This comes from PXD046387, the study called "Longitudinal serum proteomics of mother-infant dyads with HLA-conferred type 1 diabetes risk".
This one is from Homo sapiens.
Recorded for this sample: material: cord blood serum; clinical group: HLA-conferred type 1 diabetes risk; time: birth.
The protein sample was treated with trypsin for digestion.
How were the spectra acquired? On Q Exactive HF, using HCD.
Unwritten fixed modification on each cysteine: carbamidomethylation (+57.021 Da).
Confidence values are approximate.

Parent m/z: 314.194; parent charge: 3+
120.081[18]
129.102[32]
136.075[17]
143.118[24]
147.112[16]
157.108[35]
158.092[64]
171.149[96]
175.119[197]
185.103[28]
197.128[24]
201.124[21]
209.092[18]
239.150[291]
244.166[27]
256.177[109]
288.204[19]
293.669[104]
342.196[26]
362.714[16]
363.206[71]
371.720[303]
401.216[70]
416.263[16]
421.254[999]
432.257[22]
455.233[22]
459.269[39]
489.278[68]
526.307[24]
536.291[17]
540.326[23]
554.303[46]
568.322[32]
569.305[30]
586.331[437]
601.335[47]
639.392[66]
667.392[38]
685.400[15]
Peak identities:
175.119: y1 +R
288.204: y2 +L
432.257: y4 +GS
489.278: y5 +G
586.331: y6 +P
293.669: y6++
371.720: y7++ +R
421.254: y8++ +V
157.108: y1-H2O
158.092: y1-NH3
568.322: y6-H2O
569.305: y6-NH3
362.714: y7-H2O++
363.206: y7-NH3++
171.149: a2
201.124: internal SL
256.177: internal VR
Likeliest peptide: VVRPGGSLR
Match probability: 99%
PTMs: none; Chemical formula: C40H73N15O11; Calculated mass: 939.5614 Da; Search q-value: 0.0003; Protein: Immunoglobulin heavy variable 3-20 (IGHV3-20, A0A0C4DH32); Neutral mass: 939.560 Da; Cleavage: one end was not made by the enzyme; Stretches of unproven order: G6-S7